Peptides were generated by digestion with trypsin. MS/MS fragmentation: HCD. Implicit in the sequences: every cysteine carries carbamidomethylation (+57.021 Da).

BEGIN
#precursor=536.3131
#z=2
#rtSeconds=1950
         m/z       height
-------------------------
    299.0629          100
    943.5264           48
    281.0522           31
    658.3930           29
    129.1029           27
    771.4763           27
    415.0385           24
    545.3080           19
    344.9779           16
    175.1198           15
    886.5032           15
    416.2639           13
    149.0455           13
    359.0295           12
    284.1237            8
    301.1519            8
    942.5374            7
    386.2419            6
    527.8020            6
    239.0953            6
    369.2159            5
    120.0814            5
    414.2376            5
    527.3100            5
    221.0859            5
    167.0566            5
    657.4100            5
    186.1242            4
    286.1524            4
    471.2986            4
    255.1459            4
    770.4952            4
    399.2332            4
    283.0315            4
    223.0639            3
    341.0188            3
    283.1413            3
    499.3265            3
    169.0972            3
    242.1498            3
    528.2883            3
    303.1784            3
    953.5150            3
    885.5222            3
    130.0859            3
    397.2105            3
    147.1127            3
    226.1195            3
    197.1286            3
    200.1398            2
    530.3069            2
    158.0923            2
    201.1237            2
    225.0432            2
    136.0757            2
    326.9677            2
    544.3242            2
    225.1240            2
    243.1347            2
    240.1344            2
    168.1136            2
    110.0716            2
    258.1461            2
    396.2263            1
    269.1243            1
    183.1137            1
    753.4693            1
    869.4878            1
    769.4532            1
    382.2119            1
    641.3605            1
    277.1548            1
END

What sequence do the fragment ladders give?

With m/z 536.3131 and charge 2+, the precursor has a neutral mass of 1070.612 Da.

y series read C-terminus first; origin at water plus a proton (19.018):
y1 175.1198: +156.1020 = R
y2 303.1784: +128.0586 = Q
y3 416.2639: +113.0855 = L/I
y4 545.3080: +129.0441 = perhaps E
y5 658.3930: +113.0850 = L/I
y6 771.4763: +113.0833 = L/I
y7 886.5032: +115.0269 = D
y8 943.5264: +57.0232 = G
MH+ exceeds the last y ion by 128.09, corresponding to K

b ladder (N-terminus first), start = proton (1.007):
b2 186.1242: +185.1169 = possibly G + K (order not shown)
b3 301.1519: +115.0277 = D
b4 414.2376: +113.0857 = L/I
b? 769.4532: +355.2156 = unidentified residues
Taking water and the last b ion from MH+ leaves 284.16 = possibly Q + R (order not shown)

That gives KGDLL<gap 129.0441>LQR; these steps do not settle the rest. Read L as L or I.

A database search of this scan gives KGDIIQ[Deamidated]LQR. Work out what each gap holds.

Q[Deamidated] weighs 129.043, for the gap of 129.0441.
The peptide's calculated mass is 1070.608 Da.

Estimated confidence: near certain
Ion assignments: 943.53: y8 | 658.39: y5 | 771.48: y6 | 545.31: y4 | 175.12: y1 | 886.50: y7 | 416.26: y3 | 284.12: b3-17 | 301.15: b3 | 386.24: y6^2+ | 527.80: precursor-17^2+ | 414.24: b4 | 527.31: precursor-18^2+ | 186.12: b2 | 286.15: y2-17 | 399.23: y3-17 | 283.14: b3-18 | 169.10: b2-17 | 242.15: int(LQ) | 303.18: y2 | 397.21: b4-17 | 158.09: y1-17 | 243.13: int(IQ[Deamidated]) | 168.11: b2-18 | 396.23: b4-18 | 769.45: b7 | 641.36: y5-17